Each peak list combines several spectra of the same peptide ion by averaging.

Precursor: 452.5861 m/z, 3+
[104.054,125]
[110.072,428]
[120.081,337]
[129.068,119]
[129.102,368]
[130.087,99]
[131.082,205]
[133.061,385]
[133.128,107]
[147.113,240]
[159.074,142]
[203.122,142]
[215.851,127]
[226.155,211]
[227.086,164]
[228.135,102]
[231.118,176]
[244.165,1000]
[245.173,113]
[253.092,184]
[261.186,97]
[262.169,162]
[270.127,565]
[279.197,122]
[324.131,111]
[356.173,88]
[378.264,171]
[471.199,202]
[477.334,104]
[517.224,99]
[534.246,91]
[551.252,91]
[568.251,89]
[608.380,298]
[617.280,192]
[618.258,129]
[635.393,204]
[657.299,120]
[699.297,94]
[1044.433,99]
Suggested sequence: K(+4)DDGNTIMVVQK(+4) - 90%
Modified residues: a SILAC label on K1 and a SILAC label on K12 | Chemical formula: C56H90[2H]8N16O20S | Monoisotopic mass: 1354.7366 Da | Bond coverage: 5 of 11 | Organism: Escherichia coli | Order not fixed by the main ion series: K1-N5, T6-I7, Q11-K12
Fragment annotation: 104.05 -> imm M, 133.13 -> y1-H2O, 261.19 -> y2-H2O, 262.17 -> y2-NH3, 279.20 -> y2, 378.26 -> y3, 477.33 -> y4, 517.22 -> b5-NH3, 534.25 -> b5, 608.38 -> y5, 617.28 -> b6-H2O

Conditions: Organism: Escherichia coli. The fragmentation method was HCD.